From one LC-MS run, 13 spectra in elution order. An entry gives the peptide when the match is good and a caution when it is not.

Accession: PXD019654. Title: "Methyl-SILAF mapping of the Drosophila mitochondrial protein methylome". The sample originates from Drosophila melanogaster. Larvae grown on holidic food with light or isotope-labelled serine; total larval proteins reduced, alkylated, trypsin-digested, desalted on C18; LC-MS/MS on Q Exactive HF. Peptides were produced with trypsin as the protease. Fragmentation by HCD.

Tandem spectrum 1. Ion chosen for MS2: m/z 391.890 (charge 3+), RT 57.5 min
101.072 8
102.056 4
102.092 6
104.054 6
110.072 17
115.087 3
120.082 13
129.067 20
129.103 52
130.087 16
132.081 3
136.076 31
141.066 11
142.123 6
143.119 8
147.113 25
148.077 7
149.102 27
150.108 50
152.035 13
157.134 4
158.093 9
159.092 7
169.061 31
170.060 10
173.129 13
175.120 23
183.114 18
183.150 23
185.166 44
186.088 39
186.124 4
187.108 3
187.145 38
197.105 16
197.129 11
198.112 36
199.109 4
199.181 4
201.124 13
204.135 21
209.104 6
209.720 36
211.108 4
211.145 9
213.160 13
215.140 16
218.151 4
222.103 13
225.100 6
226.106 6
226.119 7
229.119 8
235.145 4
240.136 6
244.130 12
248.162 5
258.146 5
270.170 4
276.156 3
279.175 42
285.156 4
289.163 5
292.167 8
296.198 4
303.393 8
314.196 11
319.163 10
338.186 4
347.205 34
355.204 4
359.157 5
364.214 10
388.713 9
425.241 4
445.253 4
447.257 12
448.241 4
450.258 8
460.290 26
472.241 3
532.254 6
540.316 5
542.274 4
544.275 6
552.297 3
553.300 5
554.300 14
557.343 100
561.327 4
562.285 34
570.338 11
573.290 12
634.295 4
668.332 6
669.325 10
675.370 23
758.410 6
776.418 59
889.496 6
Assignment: GQVITIDKDGK
Reliability: very strong
Theoretical neutral mass: 1172.6401 Da | Matched intensity: 28%
Matched peaks: 147.113 (y1) | 204.135 (y2) | 319.163 (y3) | 447.257 (y4) | 562.285 (y5) | 675.370 (y6) | 338.186 (y6++) | 776.418 (y7) | 388.713 (y7++) | 889.496 (y8) | 445.253 (y8++) | 186.088 (b2) | 285.156 (b3) | 129.103 (y1-H2O) | 130.087 (y1-NH3) | 186.124 (y2-H2O) | 187.108 (y2-NH3) | 544.275 (y5-H2O) | 758.410 (y7-H2O) | 169.061 (b2-NH3) | 158.093 (a2) | 359.157 (DKD internal) | 472.241 (IDKD internal) | 101.072 (Q immonium)

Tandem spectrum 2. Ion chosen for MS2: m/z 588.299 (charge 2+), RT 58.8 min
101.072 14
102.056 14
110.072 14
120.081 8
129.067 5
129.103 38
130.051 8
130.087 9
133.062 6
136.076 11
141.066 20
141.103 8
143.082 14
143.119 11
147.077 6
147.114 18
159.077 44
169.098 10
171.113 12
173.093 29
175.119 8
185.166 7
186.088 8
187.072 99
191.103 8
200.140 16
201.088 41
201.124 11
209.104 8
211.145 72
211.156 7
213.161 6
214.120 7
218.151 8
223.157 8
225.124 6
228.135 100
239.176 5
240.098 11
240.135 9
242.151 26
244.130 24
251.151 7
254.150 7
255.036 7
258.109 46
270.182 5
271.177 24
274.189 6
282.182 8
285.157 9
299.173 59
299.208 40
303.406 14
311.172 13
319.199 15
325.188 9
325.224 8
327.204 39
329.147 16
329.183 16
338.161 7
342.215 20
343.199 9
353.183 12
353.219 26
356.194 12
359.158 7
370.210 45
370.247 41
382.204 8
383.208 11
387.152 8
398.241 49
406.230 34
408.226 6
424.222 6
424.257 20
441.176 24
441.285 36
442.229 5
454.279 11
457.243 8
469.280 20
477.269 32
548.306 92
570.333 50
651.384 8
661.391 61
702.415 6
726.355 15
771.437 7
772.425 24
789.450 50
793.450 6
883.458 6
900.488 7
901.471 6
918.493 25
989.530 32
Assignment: GEAEQLAASTAK
Reliability: very strong
Theoretical neutral mass: 1174.5830 Da | Matched intensity: 38%
Matched peaks: 147.114 (y1) | 218.151 (y2) | 319.199 (y3) | 406.230 (y4) | 477.269 (y5) | 548.306 (y6) | 661.391 (y7) | 789.450 (y8) | 918.493 (y9) | 989.530 (y10) | 187.072 (b2) | 258.109 (b3) | 387.152 (b4) | 129.103 (y1-H2O) | 130.087 (y1-NH3) | 200.140 (y2-H2O) | 201.124 (y2-NH3) | 771.437 (y8-H2O) | 772.425 (y8-NH3) | 900.488 (y9-H2O) | 901.471 (y9-NH3) | 240.098 (b3-H2O) | 159.077 (a2) | 359.158 (a4) | 329.147 (AEQ internal) | 343.199 (LAAS internal) | 442.229 (AEQL internal) | 101.072 (Q immonium) | 102.056 (E immonium)

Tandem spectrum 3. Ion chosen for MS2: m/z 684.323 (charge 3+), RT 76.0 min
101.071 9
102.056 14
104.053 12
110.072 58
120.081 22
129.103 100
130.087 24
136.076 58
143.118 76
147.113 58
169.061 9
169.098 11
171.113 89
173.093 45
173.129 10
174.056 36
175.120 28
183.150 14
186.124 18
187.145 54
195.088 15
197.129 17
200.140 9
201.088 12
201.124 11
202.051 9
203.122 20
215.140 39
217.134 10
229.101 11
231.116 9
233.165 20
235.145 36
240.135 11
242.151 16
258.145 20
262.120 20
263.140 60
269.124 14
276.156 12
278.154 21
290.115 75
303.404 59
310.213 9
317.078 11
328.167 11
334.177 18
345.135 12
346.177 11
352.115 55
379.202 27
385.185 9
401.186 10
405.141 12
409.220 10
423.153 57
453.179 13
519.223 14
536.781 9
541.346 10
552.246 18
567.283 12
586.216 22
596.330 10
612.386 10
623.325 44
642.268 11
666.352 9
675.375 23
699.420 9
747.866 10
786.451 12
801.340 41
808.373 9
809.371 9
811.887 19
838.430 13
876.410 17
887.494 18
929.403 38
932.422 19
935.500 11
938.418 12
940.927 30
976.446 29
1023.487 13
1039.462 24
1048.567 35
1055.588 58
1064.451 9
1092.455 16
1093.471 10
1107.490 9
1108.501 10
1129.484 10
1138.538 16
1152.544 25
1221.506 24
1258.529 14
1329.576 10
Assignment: VAEEEQTRQNENPFTMK
Reliability: very strong
Theoretical neutral mass: 2049.9426 Da | Matched intensity: 28%
Matched peaks: 147.113 (y1) | 278.154 (y2) | 379.202 (y3) | 623.325 (y5) | 1108.501 (y9) | 811.887 (y13++) | 876.410 (y14++) | 940.927 (y15++) | 976.446 (y16++) | 171.113 (b2) | 129.103 (y1-H2O) | 130.087 (y1-NH3) | 932.422 (y15-NH3++) | 143.118 (a2) | 328.167 (PFT-H2O internal) | 346.177 (PFT internal) | 101.071 (Q immonium) | 102.056 (E immonium) | 104.053 (M immonium) | 120.081 (F immonium)

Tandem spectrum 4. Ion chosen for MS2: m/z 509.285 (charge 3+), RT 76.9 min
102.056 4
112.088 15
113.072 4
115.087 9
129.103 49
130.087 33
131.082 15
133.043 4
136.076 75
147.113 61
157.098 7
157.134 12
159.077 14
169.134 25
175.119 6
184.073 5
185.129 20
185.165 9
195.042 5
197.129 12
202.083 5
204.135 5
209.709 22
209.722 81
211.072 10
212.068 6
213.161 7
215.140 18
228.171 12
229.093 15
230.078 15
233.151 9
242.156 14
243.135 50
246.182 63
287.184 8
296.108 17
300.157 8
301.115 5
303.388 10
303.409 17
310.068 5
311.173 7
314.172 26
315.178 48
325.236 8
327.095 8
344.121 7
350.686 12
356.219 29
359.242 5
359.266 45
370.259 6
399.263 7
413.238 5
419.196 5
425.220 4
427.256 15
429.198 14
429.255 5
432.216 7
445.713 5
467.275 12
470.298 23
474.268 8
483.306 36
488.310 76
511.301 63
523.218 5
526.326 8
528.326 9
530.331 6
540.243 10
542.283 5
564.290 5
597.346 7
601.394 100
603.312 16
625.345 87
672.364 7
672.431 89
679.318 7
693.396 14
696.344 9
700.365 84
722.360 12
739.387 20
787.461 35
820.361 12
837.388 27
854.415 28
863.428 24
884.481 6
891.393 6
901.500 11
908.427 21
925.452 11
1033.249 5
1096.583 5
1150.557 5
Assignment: GTRPVNNDALEIVK
Reliability: very strong
Theoretical neutral mass: 1524.8260 Da | Matched intensity: 69%
Matched peaks: 147.113 (y1) | 246.182 (y2) | 359.266 (y3) | 488.310 (y4) | 601.394 (y5) | 672.431 (y6) | 787.461 (y7) | 901.500 (y8) | 159.077 (b2) | 315.178 (b3) | 511.301 (b5) | 625.345 (b6) | 739.387 (b7) | 854.415 (b8) | 925.452 (b9) | 129.103 (y1-H2O) | 130.087 (y1-NH3) | 228.171 (y2-H2O) | 470.298 (y4-H2O) | 884.481 (y8-NH3) | 722.360 (b7-NH3) | 837.388 (b8-NH3) | 419.196 (b8-NH3++) | 908.427 (b9-NH3) | 1150.557 (b11-NH3) | 131.082 (a2) | 287.184 (a3) | 483.306 (a5) | 597.346 (a6) | 157.134 (AL-CO internal) | 169.134 (PV-CO internal) | 185.129 (AL internal) | 185.165 (IV-CO internal) | 197.129 (PV internal) | 202.083 (ND-CO internal) | 213.161 (IV internal) | 215.140 (LE-CO internal) | 229.093 (NN internal) | 230.078 (ND internal) | 243.135 (LE internal) | 300.157 (DAL internal) | 301.115 (NDA internal) | 311.173 (PVN internal) | 314.172 (ALE internal) | 344.121 (NND internal) | 356.219 (LEI internal) | 427.256 (ALEI internal) | 429.198 (DALE internal) | 467.275 (RPVN internal) | 540.243 (PVNND internal) | 102.056 (E immonium) | 112.088 (R-NH3 immonium)
Apparently also in the isolation window: GVYPEDALR, charge 2, m/z 510.26; its peaks: 157.098 (b2) | 175.119 (y1) | 359.242 (y3) | 474.268 (y4) | 603.312 (y5) | 700.365 (y6) | 863.428 (y7)

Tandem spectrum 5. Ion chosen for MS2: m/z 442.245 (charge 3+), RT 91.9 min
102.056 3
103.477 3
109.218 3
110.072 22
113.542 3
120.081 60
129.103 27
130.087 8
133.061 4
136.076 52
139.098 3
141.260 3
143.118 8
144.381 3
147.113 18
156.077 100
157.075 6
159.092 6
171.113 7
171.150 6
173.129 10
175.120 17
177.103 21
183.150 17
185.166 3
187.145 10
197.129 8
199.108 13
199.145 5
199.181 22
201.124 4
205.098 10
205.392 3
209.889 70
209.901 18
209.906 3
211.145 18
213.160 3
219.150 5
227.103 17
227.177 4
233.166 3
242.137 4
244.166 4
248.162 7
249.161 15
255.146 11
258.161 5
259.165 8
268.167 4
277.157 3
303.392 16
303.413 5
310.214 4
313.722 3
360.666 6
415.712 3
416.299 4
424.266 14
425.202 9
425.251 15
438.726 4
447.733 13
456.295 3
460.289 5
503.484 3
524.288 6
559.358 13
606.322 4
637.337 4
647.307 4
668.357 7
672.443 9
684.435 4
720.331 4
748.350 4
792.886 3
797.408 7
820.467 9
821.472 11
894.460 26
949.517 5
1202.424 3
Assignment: ILGFPEKYETK
Reliability: very strong
Theoretical neutral mass: 1323.7075 Da | Matched intensity: 29%
Matched peaks: 147.113 (y1) | 248.162 (y2) | 797.408 (y6) | 894.460 (y7) | 447.733 (y7++) | 606.322 (y10++) | 227.177 (b2) | 129.103 (y1-H2O) | 130.087 (y1-NH3) | 438.726 (y7-H2O++) | 199.181 (a2) | 647.307 (PEKYE internal) | 748.350 (PEKYET internal) | 102.056 (E immonium) | 120.081 (F immonium) | 136.076 (Y immonium)

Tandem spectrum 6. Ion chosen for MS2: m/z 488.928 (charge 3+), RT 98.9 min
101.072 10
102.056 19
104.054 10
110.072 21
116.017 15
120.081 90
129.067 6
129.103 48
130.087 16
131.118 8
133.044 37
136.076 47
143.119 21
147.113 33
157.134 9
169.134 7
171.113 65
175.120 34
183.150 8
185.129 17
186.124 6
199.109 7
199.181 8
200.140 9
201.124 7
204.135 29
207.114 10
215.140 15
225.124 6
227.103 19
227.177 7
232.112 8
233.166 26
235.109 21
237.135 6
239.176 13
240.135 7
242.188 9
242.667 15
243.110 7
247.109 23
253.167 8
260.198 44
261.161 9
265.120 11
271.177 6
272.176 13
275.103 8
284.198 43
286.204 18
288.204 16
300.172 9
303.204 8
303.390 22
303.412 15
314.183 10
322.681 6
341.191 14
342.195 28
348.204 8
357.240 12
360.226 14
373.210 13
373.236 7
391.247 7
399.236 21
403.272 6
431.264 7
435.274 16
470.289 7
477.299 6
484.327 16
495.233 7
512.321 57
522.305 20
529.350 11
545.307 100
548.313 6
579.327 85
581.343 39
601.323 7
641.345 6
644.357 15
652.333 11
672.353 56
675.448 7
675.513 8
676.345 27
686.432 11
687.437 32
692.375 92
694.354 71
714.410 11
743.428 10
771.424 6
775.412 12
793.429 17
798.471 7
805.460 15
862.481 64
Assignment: LREIC(cam)VDGSFLR
Reliability: very strong
Theoretical neutral mass: 1463.7555 Da | Matched intensity: 32%
Matched peaks: 175.120 (y1) | 288.204 (y2) | 435.274 (y3) | 522.305 (y4) | 579.327 (y5) | 694.354 (y6) | 793.429 (y7) | 676.345 (y11++) | 399.236 (b3) | 512.321 (b4) | 672.353 (b5) | 771.424 (b6) | 271.177 (y2-NH3) | 775.412 (y7-H2O) | 253.167 (b2-NH3) | 484.327 (a4) | 644.357 (a5) | 743.428 (a6) | 102.056 (E immonium) | 120.081 (F immonium) | 133.044 (C(cam) immonium)

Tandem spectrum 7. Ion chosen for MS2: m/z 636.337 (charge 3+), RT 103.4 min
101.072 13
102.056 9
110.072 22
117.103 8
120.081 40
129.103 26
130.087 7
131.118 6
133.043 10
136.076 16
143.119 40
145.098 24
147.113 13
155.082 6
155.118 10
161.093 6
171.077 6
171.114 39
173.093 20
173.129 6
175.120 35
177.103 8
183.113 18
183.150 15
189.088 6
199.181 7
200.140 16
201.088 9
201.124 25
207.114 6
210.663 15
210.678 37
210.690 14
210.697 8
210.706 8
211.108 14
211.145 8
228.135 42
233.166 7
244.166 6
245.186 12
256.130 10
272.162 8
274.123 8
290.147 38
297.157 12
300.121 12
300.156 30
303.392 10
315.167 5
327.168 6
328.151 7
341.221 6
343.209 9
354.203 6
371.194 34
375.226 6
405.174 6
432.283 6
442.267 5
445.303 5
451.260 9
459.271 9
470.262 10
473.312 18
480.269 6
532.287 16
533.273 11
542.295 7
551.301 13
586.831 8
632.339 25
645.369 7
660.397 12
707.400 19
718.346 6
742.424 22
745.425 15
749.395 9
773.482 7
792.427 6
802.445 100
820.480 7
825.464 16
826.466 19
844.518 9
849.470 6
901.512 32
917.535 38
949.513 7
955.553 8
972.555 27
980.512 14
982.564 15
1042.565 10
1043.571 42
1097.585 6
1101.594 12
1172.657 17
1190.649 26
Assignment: LNSFIC(cam)PGTPIGGLHPAR
Reliability: very strong
Theoretical neutral mass: 1905.9883 Da | Matched intensity: 22%
Matched peaks: 175.120 (y1) | 343.209 (y3) | 480.269 (y4) | 707.400 (y7) | 354.203 (y7++) | 820.480 (y8) | 917.535 (y9) | 459.271 (y9++) | 1172.657 (y12) | 586.831 (y12++) | 228.135 (b2) | 315.167 (b3) | 211.108 (b2-NH3) | 297.157 (b3-H2O) | 200.140 (a2) | 256.130 (PGT internal) | 341.221 (IGGL internal) | 110.072 (H immonium) | 120.081 (F immonium) | 133.043 (C(cam) immonium)

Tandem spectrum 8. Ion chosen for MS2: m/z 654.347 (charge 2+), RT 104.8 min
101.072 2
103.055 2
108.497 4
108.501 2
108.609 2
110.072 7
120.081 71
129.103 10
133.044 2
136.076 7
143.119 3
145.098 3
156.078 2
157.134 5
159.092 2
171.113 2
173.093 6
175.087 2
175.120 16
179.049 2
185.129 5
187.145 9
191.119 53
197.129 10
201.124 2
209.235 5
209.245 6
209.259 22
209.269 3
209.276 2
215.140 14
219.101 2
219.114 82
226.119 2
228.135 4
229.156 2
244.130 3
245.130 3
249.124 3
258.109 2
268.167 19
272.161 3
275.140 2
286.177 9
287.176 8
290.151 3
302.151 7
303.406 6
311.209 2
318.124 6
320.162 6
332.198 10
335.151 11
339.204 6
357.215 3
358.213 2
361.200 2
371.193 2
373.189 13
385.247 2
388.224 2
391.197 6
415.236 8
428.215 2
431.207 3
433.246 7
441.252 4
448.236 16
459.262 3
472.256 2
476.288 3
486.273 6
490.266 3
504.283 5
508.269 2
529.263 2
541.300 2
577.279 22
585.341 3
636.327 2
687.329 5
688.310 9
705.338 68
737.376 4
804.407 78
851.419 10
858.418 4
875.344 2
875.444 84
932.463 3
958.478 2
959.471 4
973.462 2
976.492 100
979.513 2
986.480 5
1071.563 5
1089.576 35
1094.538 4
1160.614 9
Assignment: FALTAVQEIC(cam)R
Reliability: very strong
Theoretical neutral mass: 1306.6704 Da | Matched intensity: 79%
Matched peaks: 175.120 (y1) | 335.151 (y2) | 448.236 (y3) | 577.279 (y4) | 705.338 (y5) | 804.407 (y6) | 875.444 (y7) | 976.492 (y8) | 1089.576 (y9) | 1160.614 (y10) | 219.114 (b2) | 332.198 (b3) | 433.246 (b4) | 504.283 (b5) | 318.124 (y2-NH3) | 431.207 (y3-NH3) | 687.329 (y5-H2O) | 688.310 (y5-NH3) | 858.418 (y7-NH3) | 958.478 (y8-H2O) | 959.471 (y8-NH3) | 1071.563 (y9-H2O) | 415.236 (b4-H2O) | 486.273 (b5-H2O) | 585.341 (b6-H2O) | 191.119 (a2) | 476.288 (a5) | 143.119 (AV-CO internal) | 145.098 (TA-CO internal) | 157.134 (AL-CO internal) | 171.113 (AV internal) | 173.093 (TA internal) | 185.129 (AL internal) | 187.145 (LT-CO internal) | 197.129 (LT-H2O internal) | 215.140 (LT internal) | 228.135 (VQ internal) | 258.109 (QE internal) | 268.167 (ALT-H2O internal) | 272.161 (TAV internal) | 286.177 (ALT internal) | 357.215 (ALTA internal) | 371.193 (QEI internal) | 385.247 (LTAV internal) | 428.215 (AVQE internal) | 101.072 (Q immonium) | 120.081 (F immonium) | 133.044 (C(cam) immonium)

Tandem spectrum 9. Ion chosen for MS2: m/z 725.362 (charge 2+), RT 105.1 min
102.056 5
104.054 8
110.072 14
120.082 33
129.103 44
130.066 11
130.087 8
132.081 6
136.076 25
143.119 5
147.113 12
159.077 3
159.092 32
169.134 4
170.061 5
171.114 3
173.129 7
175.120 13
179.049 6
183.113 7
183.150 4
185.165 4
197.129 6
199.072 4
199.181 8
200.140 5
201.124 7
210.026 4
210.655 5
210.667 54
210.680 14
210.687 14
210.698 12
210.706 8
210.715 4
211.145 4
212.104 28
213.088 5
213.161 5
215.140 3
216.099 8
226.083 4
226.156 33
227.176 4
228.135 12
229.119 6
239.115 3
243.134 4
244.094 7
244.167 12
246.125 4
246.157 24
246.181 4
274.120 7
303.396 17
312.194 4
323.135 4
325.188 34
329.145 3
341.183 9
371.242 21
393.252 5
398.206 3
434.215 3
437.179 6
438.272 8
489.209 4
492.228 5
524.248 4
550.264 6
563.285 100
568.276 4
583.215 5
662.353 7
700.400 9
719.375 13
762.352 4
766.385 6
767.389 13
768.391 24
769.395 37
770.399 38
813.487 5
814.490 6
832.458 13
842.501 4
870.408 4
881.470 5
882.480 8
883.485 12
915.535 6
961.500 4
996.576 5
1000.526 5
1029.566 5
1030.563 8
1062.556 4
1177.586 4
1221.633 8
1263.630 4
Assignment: WSNTELGVPKDGF
Reliability: strong
Theoretical neutral mass: 1448.6936 Da | Matched intensity: 23%
Matched peaks: 563.285 (y5) | 662.353 (y6) | 719.375 (y7) | 832.458 (y8) | 961.500 (y9) | 1062.556 (y10) | 1263.630 (y12) | 274.120 (b2) | 489.209 (b4) | 870.408 (b8-NH3) | 246.125 (a2) | 341.183 (PKD internal) | 398.206 (PKDG internal) | 102.056 (E immonium) | 120.082 (F immonium) | 159.092 (W immonium)

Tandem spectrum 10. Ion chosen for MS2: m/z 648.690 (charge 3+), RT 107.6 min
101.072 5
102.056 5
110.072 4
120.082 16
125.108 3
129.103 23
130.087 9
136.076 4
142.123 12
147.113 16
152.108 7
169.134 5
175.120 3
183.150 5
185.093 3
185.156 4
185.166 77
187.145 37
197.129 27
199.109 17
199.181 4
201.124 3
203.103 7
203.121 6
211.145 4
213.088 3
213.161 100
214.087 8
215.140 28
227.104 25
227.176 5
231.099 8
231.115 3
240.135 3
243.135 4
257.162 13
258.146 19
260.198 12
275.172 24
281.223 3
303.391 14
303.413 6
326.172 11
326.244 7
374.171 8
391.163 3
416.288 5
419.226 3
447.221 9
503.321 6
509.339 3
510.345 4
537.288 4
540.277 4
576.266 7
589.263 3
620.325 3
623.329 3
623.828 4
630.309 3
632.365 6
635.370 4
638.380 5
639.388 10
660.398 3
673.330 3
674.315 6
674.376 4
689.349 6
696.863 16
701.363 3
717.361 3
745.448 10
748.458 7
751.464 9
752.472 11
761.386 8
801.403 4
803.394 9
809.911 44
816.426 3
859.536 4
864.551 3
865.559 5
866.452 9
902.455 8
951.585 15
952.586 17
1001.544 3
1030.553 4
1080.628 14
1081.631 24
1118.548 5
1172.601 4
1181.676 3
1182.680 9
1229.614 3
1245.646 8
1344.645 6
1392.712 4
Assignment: VLLPEFGGTKVNLEGDQK
Reliability: very strong
Theoretical neutral mass: 1943.0364 Da | Matched intensity: 57%
Matched peaks: 147.113 (y1) | 275.172 (y2) | 447.221 (y4) | 576.266 (y5) | 689.349 (y6) | 803.394 (y7) | 902.455 (y8) | 1030.553 (y9) | 1245.646 (y12) | 623.329 (y12++) | 1392.712 (y13) | 696.863 (y13++) | 761.386 (y14++) | 809.911 (y15++) | 540.277 (y15+++) | 866.452 (y16++) | 213.161 (b2) | 326.244 (b3) | 129.103 (y1-H2O) | 130.087 (y1-NH3) | 257.162 (y2-H2O) | 258.146 (y2-NH3) | 801.403 (y15-NH3++) | 185.166 (a2) | 183.150 (LP-CO internal) | 199.109 (PE-CO internal) | 199.181 (LL-CO internal) | 211.145 (LP internal) | 215.140 (LE-CO internal) | 227.104 (PE internal) | 227.176 (LL internal) | 243.135 (LE internal) | 374.171 (PEF internal) | 391.163 (EFGG internal) | 589.263 (PEFGGT internal) | 101.072 (Q immonium) | 102.056 (E immonium) | 120.082 (F immonium) | 623.828 (y12++ M+1)

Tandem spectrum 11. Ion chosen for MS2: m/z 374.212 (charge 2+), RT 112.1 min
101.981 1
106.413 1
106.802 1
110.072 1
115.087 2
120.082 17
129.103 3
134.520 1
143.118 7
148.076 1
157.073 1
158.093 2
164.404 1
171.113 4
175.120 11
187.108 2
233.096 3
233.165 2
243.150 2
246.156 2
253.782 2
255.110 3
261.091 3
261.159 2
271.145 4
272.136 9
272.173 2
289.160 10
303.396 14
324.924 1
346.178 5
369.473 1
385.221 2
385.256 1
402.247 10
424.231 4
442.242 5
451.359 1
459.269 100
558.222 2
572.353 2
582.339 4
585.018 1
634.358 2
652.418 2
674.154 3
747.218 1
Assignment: TPFLGGR
Reliability: moderate
Matched peaks: 175.120 (y1) | 289.160 (y3) | 402.247 (y4) | 346.178 (b3) | 158.093 (y1-NH3) | 272.136 (y3-NH3) | 385.221 (y4-NH3) | 171.113 (a2) | 233.165 (FL-CO internal) | 261.159 (FL internal) | 120.082 (F immonium)

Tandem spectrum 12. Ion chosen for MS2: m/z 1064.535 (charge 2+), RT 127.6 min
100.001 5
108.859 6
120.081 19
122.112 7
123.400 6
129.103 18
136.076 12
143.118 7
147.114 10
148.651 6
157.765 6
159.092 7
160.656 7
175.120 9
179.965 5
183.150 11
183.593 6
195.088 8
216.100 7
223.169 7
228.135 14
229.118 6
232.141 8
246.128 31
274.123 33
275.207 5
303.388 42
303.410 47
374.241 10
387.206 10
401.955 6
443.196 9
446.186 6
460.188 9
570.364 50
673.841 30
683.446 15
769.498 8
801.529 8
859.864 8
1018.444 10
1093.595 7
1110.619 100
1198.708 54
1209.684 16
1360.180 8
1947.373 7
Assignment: C(cam)LIGEC(cam)WVPTNDLPVVQK
Reliability: strong
Theoretical neutral mass: 2127.0493 Da | Matched intensity: 50%
Matched peaks: 147.114 (y1) | 374.241 (y3) | 570.364 (y5) | 683.446 (y6) | 1110.619 (y10) | 1209.684 (y11) | 274.123 (b2) | 387.206 (b3) | 1018.444 (b8) | 129.103 (y1-H2O) | 1093.595 (y10-NH3) | 246.128 (a2) | 216.100 (TN internal) | 228.135 (VQ internal) | 229.118 (DL internal) | 446.186 (C(cam)WV internal) | 460.188 (IGEC(cam) internal) | 159.092 (W immonium)

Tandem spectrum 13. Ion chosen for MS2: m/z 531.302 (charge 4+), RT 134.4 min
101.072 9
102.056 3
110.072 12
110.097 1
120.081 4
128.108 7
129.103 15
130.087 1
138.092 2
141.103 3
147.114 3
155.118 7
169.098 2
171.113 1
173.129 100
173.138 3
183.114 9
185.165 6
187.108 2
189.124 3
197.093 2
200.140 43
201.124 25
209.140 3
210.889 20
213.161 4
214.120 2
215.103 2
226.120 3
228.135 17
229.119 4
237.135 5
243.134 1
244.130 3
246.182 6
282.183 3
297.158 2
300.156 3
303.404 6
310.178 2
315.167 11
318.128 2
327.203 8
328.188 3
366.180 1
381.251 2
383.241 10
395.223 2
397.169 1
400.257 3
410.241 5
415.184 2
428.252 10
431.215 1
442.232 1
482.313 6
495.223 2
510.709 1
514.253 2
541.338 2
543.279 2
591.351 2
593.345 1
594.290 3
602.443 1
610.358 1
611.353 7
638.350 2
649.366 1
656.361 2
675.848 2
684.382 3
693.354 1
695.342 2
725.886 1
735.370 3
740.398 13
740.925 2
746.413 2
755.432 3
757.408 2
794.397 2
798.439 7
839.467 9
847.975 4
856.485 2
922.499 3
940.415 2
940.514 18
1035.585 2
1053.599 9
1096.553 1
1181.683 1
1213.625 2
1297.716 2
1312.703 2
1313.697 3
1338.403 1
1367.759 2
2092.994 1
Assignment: TVNLVDLADKLTVEEVHVK
Reliability: very strong
Theoretical neutral mass: 2121.1681 Da | Matched intensity: 75%
Matched peaks: 147.114 (y1) | 246.182 (y2) | 383.241 (y3) | 482.313 (y4) | 611.353 (y5) | 740.398 (y6) | 839.467 (y7) | 940.514 (y8) | 1053.599 (y9) | 591.351 (y10++) | 1367.759 (y12) | 684.382 (y12++) | 740.925 (y13++) | 798.439 (y14++) | 847.975 (y15++) | 201.124 (b2) | 315.167 (b3) | 428.252 (b4) | 755.432 (b7) | 129.103 (y1-H2O) | 130.087 (y1-NH3) | 593.345 (y5-H2O) | 922.499 (y8-H2O) | 1035.585 (y9-H2O) | 183.114 (b2-H2O) | 297.158 (b3-H2O) | 410.241 (b4-H2O) | 173.129 (a2) | 400.257 (a4) | 185.165 (LV-CO internal) | 187.108 (VD-CO internal) | 200.140 (NL-CO internal) | 209.140 (VH-CO internal) | 213.161 (LV internal) | 214.120 (VN internal) | 215.103 (VD internal) | 228.135 (NL internal) | 229.119 (DL internal) | 237.135 (VH internal) | 244.130 (DK internal) | 300.156 (DLA internal) | 327.203 (VNL internal) | 328.188 (LVD internal) | 366.180 (EVH internal) | 415.184 (DLAD internal) | 442.232 (NLVD internal) | 495.223 (EEVH internal) | 102.056 (E immonium) | 110.072 (H immonium)